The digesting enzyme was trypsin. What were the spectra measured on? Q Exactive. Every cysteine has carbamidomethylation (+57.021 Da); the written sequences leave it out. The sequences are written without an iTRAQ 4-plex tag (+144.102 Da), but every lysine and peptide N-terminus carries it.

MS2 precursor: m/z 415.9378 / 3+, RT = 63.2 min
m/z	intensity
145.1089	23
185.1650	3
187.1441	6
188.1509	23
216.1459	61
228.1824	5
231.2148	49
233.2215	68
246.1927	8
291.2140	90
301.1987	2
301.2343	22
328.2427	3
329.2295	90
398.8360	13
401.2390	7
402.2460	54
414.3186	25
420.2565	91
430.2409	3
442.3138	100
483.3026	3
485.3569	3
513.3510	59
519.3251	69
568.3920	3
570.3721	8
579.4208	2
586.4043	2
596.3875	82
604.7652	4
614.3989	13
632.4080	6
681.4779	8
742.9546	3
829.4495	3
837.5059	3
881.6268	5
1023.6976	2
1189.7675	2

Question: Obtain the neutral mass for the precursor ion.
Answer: Applying (m/z − 1.00728) × 3 yields 1244.792 Da.

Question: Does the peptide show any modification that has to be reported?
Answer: No, none.

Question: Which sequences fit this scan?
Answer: AILATIVEK (confidence 0.99)

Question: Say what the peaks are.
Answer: b3 442.3138, y2 420.2565, y1 291.2140, b2 329.2295, b5-H2O 596.3875, y3 519.3251, b1 216.1459, b4 513.3510, y2-H2O 402.2460, a3 414.3186, tag ion 145.1089, a1 188.1509, a2 301.2343, b5 614.3989, y4 632.4080, a4 485.3569, a5 586.4043

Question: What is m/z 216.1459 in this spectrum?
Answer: m/z 216.1459 is labelled b1, which refers to the first residue (A), charge 1+.

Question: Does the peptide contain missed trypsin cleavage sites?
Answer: Missed cleavages: none.

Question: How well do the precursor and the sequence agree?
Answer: Calc. m/z 415.9389, error -2.6 ppm.